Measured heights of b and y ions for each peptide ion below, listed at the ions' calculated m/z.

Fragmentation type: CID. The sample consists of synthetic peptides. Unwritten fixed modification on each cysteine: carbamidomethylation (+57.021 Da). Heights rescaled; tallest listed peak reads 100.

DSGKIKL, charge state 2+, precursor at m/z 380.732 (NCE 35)
132.10 14 y1
203.07 14 b2
260.20 7 y2
279.70 8 y5(2+)
315.18 12 b6(2+)
323.22 100 y6(2+)
373.28 10 y3
388.18 6 b4
501.27 17 b5
558.40 40 y5
629.36 22 b6
645.43 1 y6

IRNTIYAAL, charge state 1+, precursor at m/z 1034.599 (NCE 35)
384.24 2 b3
437.24 1 y4
485.28 3 b4
598.37 5 b5
761.43 8 b6
832.47 10 b7
903.50 33 b8
921.52 100 y8

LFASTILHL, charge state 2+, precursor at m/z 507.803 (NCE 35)
261.16 43 b2
269.16 4 y2
332.20 13 b3
382.24 7 y3
419.23 4 b4
442.26 12 b8(2+)
451.26 3 y8(2+)
495.33 7 y4
520.28 1 b5
596.38 9 y5
633.36 3 b6
683.41 24 y6
746.44 2 b7
754.45 100 y7
883.50 2 b8
901.51 4 y8

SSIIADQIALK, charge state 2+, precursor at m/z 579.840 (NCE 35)
260.20 24 y2
288.16 21 b3
331.23 26 y3
401.24 36 b4
436.27 7 y8(2+)
444.32 10 y4
472.28 22 b5
492.81 45 y9(2+)
536.32 31 y10(2+)
572.38 21 y5
587.30 7 b6
687.40 52 y6
715.36 7 b7
758.44 100 y7
828.45 12 b8
871.52 76 y8
899.48 28 b9
984.61 7 y9
1012.57 24 b10

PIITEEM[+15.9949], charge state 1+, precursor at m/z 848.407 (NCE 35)
295.10 10 y2
324.23 13 b3
424.14 4 y3
425.28 17 b4
525.19 51 y4
554.32 49 b5
638.27 33 y5
683.36 100 b6
751.35 1 y6

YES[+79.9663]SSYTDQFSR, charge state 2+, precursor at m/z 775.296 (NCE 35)
262.15 10 y2
293.11 27 b2
409.22 32 y3
458.71 1 y7(2+)
460.11 18 b3
502.23 1 y8(2+)
537.28 52 y4
547.14 1 b4
629.24 4 y10(2+)
634.18 6 b5
652.30 51 y5
693.76 2 y11(2+)
753.35 100 y6
898.29 7 b7
916.42 61 y7
1003.45 42 y8
1013.31 15 b8
1090.48 25 y9
1141.37 11 b9
1257.48 30 y10
1288.44 4 b10
1375.47 3 b11

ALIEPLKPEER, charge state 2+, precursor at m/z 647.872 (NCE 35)
185.13 1 b2
298.21 8 b3
304.16 25 y2
329.68 1 y5(2+)
427.26 9 b4
434.75 36 y7(2+)
499.27 11 y8(2+)
524.31 2 b5
530.26 36 y4
555.81 20 y9(2+)
612.35 7 y10(2+)
637.39 3 b6
658.35 9 y5
765.49 3 b7
771.44 5 y6
868.49 100 y7
991.58 20 b9
997.53 18 y8
1110.62 5 y9
1120.62 4 b10